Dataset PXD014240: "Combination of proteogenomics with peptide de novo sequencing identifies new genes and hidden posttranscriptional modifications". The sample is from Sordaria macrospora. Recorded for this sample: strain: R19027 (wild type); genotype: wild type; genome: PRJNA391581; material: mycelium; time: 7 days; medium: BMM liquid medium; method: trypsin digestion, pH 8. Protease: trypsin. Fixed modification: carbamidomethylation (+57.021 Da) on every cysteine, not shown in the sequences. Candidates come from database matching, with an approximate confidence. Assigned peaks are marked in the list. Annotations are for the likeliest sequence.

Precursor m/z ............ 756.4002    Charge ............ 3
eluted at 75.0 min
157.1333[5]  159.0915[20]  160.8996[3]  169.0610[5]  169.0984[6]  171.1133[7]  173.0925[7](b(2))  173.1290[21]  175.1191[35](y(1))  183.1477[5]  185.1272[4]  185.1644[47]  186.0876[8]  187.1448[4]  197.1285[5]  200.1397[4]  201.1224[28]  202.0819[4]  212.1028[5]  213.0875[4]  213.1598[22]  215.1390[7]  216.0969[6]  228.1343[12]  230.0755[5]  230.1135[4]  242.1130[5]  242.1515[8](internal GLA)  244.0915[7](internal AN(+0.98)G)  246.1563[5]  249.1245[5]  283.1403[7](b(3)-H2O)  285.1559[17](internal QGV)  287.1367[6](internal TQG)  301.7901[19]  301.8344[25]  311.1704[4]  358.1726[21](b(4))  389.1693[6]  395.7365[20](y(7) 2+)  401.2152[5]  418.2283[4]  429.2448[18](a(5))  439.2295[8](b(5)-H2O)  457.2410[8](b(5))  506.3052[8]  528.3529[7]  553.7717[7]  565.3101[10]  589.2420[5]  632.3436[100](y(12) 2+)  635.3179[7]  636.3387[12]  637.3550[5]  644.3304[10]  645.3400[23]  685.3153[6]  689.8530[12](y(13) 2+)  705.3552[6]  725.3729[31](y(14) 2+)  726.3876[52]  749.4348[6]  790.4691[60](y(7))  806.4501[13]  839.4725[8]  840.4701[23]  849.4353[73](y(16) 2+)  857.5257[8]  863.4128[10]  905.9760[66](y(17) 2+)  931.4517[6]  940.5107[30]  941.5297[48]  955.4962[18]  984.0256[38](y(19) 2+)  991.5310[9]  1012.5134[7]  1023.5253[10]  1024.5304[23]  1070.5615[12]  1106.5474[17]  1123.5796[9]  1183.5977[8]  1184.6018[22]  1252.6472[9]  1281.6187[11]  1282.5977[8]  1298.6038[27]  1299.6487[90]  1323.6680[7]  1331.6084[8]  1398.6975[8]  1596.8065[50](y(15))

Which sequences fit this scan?
ATQGVITFAN(+0.98)GSITDGLAAFRR
Confidence in the match: confident